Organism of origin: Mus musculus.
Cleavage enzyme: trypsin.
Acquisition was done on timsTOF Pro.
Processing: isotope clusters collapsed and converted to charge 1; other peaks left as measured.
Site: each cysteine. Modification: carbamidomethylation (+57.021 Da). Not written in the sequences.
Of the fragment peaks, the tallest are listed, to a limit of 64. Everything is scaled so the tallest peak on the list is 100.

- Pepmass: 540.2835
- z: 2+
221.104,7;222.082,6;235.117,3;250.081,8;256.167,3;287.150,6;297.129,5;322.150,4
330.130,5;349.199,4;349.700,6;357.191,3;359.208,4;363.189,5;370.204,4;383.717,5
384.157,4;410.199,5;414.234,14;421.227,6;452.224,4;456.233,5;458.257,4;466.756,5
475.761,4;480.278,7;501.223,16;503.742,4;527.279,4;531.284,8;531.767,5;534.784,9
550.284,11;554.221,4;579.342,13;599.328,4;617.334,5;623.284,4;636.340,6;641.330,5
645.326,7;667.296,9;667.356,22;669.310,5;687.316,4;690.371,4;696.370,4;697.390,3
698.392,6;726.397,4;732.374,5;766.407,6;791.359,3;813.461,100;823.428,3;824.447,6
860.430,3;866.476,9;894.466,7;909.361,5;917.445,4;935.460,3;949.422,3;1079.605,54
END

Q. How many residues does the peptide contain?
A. Peptide length = 9 residues.

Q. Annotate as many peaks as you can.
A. 813.461 [y7], 667.356 [int. PHVSFV], 501.223 [b4], 579.342 [y5], 531.284 [precursor-H2O 2+], 480.278 [y4], 349.700 [y6-H2O 2+], 698.392 [y6-H2O], 466.756 [y8-H2O 2+], 531.767 [precursor-NH3 2+], 669.310 [b6-H2O], 475.761 [y8 2+], 687.316 [b6]

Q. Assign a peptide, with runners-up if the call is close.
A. EHPHVSFVK
Probability: 0.99

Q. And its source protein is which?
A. Glutaredoxin-3 (Glrx3, Q9CQM9), residues 61 to 69.